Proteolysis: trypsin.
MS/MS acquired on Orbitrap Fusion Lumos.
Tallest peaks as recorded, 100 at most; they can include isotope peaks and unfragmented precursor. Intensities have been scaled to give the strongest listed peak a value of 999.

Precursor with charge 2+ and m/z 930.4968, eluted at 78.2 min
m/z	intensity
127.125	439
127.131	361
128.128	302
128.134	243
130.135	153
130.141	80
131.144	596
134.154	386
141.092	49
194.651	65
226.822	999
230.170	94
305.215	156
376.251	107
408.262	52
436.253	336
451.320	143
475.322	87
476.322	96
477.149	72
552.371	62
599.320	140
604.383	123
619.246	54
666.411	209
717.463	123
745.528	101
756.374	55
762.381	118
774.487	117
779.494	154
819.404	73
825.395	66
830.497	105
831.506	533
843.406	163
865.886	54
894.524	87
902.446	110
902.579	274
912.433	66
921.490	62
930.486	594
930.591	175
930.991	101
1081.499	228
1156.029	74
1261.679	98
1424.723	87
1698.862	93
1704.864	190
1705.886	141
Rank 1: [TMTpro]-MYYGFDIGGTK[TMTpro] - near certain
Formula: C74[13C]14H132N14[15N]4O23S
Monoisotopic mass: 1858.9785 Da
Error: +0.3 ppm
Observed mass: 1858.979 Da
Stretches of unproven order: none
What each peak is: [(127.125, "reporter"), (127.131, "reporter"), (128.128, "reporter"), (128.134, "reporter"), (130.135, "reporter"), (130.141, "reporter"), (131.144, "reporter"), (134.154, "reporter"), (305.215, "tag ion"), (408.262, "a1"), (436.253, "b1"), (451.320, "y1"), (552.371, "y2"), (599.320, "b2"), (666.411, "y4"), (762.381, "b3"), (779.494, "y5"), (819.404, "b4"), (894.524, "y6"), (921.490, "parent-H2O++"), (1081.499, "b6"), (1261.679, "y9")]